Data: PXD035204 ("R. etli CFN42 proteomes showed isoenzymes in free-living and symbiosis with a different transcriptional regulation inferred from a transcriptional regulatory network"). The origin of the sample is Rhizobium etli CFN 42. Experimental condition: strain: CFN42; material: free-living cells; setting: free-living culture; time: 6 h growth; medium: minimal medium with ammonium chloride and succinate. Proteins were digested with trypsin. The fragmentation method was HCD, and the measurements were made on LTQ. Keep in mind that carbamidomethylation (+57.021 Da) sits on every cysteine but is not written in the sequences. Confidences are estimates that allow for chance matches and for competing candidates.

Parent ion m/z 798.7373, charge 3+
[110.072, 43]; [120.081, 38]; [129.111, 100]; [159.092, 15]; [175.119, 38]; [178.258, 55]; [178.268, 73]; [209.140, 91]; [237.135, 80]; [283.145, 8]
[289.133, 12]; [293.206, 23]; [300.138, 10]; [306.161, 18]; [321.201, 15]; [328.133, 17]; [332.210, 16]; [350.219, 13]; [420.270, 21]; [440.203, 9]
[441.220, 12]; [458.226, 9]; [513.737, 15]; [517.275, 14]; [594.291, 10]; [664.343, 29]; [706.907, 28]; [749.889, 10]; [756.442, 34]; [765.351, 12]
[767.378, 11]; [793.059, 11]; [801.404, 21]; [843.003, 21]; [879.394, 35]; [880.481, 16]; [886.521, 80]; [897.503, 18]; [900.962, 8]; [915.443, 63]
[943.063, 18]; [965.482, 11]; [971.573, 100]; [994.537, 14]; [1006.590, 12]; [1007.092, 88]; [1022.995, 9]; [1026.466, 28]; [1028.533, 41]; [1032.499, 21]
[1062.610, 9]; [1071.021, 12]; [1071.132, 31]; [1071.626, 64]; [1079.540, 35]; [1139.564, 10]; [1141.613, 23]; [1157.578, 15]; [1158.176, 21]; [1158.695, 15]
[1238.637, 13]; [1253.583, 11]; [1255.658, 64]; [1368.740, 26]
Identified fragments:
y1 +R 175.119
y4 +QVD 517.275
y5 +F 664.343
y6 +H 801.404
y7 +N 915.443
y7++ 458.226
y8 +I 1028.533
y9 +L 1141.613
y10 +N 1255.658
y11 +I 1368.740
y15++ 900.962
y16++ +E 965.482
y17++ +D 1022.995
y18++ +I 1079.540
b2 +HV 237.135
b3 +I 350.219
b5 +DE 594.291
b7 +GN 765.351
b8 +N 879.394
b8++ 440.203
b9 +F 1026.466
b9++ 513.737
b11 +IN 1253.583
y10-NH3 1238.637
y12-NH3++ 749.889
y18-NH3++ 1071.021
b3-H2O 332.210
a2 209.140
p-NH3+++ 793.059
immonium H 110.072
immonium F 120.081
Plausible peptides:
* HVIDEGNNFINLINHFQVDR: near certain, 99%
Modified residues: none; Bond coverage: 15 of 19; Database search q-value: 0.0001; Source protein: Glucosyltransferase protein (RHE_CH01521, Q2KA12); Location: 118-137; Precursor neutral mass: 2393.190 Da; Order not fixed by the main ion series: H1-V2, G6-N7, Q17-D19